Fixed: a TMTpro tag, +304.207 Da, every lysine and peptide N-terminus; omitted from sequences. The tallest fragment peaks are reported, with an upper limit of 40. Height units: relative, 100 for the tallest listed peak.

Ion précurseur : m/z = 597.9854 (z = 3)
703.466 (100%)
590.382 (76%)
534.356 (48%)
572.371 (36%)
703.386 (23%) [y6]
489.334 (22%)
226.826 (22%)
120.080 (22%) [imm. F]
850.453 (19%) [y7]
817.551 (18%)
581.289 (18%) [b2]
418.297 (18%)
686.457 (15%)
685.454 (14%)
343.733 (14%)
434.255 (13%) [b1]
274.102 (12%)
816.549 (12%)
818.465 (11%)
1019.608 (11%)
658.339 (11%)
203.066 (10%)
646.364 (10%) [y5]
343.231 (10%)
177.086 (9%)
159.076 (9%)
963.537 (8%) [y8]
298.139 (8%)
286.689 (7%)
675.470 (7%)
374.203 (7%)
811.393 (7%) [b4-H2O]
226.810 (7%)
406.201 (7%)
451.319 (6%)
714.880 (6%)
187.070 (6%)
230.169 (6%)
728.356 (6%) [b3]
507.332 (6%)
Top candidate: EM[Oxidation]FTLFGPQFVR, 99%
Calculated monoisotopic mass: 1790.9350 Da

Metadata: Protein digestion was performed with trypsin. Instrument = Orbitrap Fusion Lumos.